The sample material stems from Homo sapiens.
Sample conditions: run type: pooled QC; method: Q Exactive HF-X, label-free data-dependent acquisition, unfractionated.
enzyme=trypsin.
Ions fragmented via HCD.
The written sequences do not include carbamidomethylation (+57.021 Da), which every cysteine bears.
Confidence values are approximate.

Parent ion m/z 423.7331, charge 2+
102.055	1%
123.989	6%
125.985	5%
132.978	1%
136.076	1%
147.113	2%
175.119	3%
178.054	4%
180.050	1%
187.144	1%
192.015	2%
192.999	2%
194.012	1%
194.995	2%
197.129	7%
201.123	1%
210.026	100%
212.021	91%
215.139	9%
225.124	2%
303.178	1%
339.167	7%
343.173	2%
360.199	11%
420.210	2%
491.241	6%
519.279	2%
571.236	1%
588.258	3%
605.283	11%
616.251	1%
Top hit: EVVVGTDK - 0.90
Mods: none
Error: +2.6 ppm
Explained intensity: 3%
Bond coverage: 3 of 7
Protein match: Gamma-sarcoglycan (SGCG, Q13326)
Protein's organism: Homo sapiens
Measured neutral mass: 845.452 Da
Order not shown by the fragments: E1-V3, G5-D7
Assignments:
* 102.055 = a1
* 147.113 = y1
* 201.123 = a2
* 420.210 = y4
* 519.279 = y5